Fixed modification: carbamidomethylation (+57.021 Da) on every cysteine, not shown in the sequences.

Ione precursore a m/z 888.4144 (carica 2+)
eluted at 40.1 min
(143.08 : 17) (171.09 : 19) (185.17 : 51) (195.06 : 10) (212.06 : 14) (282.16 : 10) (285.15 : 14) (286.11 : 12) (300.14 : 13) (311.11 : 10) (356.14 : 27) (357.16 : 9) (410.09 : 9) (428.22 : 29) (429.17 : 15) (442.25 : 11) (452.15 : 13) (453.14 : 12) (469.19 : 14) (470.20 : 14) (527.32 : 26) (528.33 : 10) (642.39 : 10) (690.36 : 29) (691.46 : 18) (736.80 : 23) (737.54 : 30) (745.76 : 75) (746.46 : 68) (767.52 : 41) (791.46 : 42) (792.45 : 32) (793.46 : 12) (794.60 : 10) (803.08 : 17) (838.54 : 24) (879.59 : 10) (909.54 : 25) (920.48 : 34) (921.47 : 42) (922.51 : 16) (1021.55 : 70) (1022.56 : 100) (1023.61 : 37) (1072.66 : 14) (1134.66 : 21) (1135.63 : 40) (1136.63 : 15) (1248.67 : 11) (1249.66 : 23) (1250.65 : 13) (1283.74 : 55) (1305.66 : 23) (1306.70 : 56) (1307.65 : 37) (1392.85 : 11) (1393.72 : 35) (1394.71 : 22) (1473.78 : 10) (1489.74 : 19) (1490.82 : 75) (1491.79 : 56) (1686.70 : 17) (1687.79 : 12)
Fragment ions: 185.17 = y1+ +R[+10.0083], 442.25 = y4+ +ISG, 767.52 = y7+ +PEV, 838.54 = y8+ +A, 909.54 = y9+ +A, 1072.66 = y10+ +Y, 1283.74 = y12+ +PN, 642.39 = y12++, 171.09 = b2-H2O+, 920.48 = b9-H2O+, 879.59 = p-H2O++
Top hit: TSCGSPNYAAPEVISGR[+10.0083], probability 99%
Molecular formula: C67[13C]6H116N18[15N]4O27S | Monoisotopic mass: 1774.8184 Da | Error: -2.3 ppm | Intensity explained: 17% | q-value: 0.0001

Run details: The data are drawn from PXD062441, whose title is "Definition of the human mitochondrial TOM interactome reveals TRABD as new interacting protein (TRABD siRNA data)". Sample: Homo sapiens. The sample: strain: HEK293 Flp-In T-REx; material: whole cell lysate; medium: SILAC DMEM high glucose with 10% dialyzed FBS; time: 72 h after siRNA transfection; silac mix: TRABD siRNA versus non-targeting siRNA. Enzyme used for proteolysis: trypsin. Measured on Orbitrap Ascend (HCD). Fragment masses are of low resolution, good to about 0.5 m/z.